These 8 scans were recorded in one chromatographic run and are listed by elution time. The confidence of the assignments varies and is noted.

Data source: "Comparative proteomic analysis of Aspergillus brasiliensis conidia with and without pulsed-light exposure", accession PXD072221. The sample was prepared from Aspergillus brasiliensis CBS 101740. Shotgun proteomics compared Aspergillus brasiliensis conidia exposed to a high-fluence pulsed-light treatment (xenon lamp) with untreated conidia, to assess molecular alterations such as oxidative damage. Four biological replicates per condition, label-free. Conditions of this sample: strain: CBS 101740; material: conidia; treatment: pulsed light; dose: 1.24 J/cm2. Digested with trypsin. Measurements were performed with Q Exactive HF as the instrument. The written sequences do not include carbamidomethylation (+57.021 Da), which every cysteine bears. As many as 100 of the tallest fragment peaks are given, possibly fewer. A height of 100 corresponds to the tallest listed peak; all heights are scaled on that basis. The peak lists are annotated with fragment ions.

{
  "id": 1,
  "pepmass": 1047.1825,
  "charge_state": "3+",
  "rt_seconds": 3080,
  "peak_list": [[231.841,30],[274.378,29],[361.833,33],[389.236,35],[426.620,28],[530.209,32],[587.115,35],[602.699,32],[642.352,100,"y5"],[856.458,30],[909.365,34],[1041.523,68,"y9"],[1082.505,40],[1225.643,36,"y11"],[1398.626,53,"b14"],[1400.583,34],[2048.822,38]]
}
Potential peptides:
1) HGQNGYNPTISSAAPGSTTAALGQDVPLEQR selected as M+2	0.60

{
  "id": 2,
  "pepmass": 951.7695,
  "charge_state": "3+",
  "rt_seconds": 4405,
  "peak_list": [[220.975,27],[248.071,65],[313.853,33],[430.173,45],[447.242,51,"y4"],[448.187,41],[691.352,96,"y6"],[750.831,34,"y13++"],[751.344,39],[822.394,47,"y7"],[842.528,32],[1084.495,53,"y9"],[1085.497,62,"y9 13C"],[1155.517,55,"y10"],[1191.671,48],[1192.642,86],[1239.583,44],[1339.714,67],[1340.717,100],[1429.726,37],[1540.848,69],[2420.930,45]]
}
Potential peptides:
1) KFEAGTVGVNCTSPTM(+15.99)AFDMPFGGWK selected as M+2	0.55

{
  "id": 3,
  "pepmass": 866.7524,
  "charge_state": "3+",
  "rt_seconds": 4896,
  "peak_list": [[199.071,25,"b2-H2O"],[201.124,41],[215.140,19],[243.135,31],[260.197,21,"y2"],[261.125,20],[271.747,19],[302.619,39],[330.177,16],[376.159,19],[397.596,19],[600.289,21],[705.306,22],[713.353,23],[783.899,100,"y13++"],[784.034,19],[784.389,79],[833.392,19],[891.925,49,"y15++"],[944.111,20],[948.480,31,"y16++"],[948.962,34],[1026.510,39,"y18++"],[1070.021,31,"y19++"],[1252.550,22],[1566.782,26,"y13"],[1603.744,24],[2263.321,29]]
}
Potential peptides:
1) DTQNSGVITDPEDSRFDLEAFLK selected as M+1	0.90
Formula: C112H173N29O42
Calculated monoisotopic mass: 2596.2293 Da
Matched intensity: 38%
Bonds covered: 6 of 22
Stretches of unproven order: D1-N4, G6-V7, T9-D10, P11-F21, L22-K23

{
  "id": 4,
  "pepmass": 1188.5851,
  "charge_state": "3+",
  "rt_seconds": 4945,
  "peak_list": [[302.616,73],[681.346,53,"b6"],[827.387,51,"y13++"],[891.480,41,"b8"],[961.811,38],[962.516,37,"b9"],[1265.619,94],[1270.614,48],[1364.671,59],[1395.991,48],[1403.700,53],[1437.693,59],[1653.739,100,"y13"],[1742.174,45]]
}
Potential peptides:
1) MEHLGIPLAPLTFYQ(+0.98)PVPGQTPEQYEQYWK selected as M+2	0.35
2) MEHLGIPLAPLTFYQPVPGQTPEQYEQYWK selected as M+3	0.20
Deamidation and a 13C precursor both add about 1 Da.

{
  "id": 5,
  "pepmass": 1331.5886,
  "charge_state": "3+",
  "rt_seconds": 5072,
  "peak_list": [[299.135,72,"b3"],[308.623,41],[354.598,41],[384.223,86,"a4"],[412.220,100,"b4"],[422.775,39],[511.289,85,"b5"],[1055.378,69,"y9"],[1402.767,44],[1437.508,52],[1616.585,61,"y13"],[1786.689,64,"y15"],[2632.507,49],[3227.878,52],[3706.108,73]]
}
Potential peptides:
1) SPNIVFNDADIDNAISWANFGIFYNHGQCCCAGSR selected as M+2	0.55

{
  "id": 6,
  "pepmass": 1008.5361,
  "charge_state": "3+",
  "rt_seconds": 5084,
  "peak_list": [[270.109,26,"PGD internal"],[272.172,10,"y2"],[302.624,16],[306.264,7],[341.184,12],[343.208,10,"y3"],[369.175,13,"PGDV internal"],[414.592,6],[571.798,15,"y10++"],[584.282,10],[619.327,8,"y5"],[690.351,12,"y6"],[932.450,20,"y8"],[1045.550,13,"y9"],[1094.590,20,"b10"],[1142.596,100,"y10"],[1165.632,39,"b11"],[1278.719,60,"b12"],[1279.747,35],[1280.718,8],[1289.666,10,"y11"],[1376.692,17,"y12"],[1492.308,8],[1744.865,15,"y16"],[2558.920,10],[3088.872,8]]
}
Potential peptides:
1) ALINVALDHFAIPGDVSFPLNQAFEAPR selected as M+1	0.90
Formula: C140H212N36O39
Calculated monoisotopic mass: 3021.5712 Da
Matched intensity: 76%
Bonds covered: 12 of 27
Stretches of unproven order: A1-F10, P13-V16, N21-Q22, F24-E25, P27-R28

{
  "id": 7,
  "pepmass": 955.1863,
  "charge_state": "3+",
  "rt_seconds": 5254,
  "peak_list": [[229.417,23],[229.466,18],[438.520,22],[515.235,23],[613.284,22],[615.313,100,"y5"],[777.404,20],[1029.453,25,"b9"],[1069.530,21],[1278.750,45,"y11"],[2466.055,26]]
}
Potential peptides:
1) M(+15.99)VDPEENVVLTQVIPLIVQIPNQEK selected as M+2	0.60

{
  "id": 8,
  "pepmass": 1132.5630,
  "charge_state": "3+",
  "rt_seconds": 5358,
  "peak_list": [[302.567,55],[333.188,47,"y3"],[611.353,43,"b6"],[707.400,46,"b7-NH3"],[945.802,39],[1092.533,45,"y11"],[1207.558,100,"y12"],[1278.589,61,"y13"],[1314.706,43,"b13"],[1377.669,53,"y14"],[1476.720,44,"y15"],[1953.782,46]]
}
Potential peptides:
1) IQLGAQIDGFGTIVCDMVVVADSNSSADVVTGR selected as M+1	0.90
Formula: C143H236N40O51S2
Calculated monoisotopic mass: 3393.6545 Da
Matched intensity: 78%
Bonds covered: 8 of 32
Stretches of unproven order: I1-Q6, I7-I13, V14-V18, S23-V30, T31-R33